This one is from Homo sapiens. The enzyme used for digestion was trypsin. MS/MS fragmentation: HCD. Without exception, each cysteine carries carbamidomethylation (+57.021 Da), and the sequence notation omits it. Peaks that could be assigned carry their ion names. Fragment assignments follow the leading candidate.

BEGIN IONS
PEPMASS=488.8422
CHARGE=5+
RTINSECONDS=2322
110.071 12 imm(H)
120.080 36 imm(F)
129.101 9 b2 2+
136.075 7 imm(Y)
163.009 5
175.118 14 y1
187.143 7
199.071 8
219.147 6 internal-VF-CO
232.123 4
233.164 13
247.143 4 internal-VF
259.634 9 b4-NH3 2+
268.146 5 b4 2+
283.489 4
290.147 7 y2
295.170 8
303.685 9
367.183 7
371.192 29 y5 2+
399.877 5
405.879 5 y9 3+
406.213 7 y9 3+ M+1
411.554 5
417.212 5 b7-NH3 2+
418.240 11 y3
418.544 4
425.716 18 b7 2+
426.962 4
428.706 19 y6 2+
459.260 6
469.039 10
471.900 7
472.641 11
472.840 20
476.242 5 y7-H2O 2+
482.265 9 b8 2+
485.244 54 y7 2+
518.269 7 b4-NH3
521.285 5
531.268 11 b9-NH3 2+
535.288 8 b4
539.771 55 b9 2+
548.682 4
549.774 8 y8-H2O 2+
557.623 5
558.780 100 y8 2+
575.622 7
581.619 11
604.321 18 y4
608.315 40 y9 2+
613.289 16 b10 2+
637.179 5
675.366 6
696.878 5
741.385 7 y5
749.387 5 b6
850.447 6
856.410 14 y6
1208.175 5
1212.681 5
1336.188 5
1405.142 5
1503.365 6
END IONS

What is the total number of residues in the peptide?
19 residues long.

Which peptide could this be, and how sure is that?
KKYDVDTLDM(ox)VFLDHWKDR
Match probability: 99%